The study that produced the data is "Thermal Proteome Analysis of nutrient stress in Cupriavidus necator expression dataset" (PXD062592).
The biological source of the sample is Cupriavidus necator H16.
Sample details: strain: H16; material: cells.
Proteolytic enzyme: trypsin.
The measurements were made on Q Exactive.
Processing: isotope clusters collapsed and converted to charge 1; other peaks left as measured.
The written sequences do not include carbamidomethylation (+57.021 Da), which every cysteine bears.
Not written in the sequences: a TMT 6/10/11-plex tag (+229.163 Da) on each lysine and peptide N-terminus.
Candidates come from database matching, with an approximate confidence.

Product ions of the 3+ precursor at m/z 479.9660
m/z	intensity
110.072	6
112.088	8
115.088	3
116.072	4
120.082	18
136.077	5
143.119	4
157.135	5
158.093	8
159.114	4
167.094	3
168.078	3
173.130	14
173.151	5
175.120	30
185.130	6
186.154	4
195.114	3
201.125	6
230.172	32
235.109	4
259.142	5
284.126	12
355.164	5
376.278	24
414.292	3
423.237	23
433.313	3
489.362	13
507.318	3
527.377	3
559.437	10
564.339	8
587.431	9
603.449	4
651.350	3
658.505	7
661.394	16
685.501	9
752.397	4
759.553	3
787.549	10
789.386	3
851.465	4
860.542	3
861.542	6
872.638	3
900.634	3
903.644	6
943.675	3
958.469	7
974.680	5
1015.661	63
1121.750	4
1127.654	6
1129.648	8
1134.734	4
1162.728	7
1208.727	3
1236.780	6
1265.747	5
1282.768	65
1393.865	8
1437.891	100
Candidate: KVTIDFTR (99%)
PTMs: only the fixed ones; Elemental formula: C60[13C]8H114N14[15N]2O17; Calculated monoisotopic mass: 1436.8757 Da; Cleavages seen: 7 of 7; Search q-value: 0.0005; Protein: Penicillin G acylase (H16_B2499, Q0JY93); Location: 391-398; Organism: Cupriavidus necator; Neutral mass: 1436.876 Da
Peak identities:
y1	175.12
y3	423.24
y5	651.35
y6	752.40
y7	851.47
b1	587.43
b3	787.55
b4	900.63
b5	1015.66
b6	1162.73
y1-NH3	158.09
y2-NH3	259.14
a1	559.44
a2	658.51
a3	759.55
a4	872.64
a6	1134.73
precursor	1437.89
imm R-NH3	112.09
imm F	120.08
cleaved tag	230.17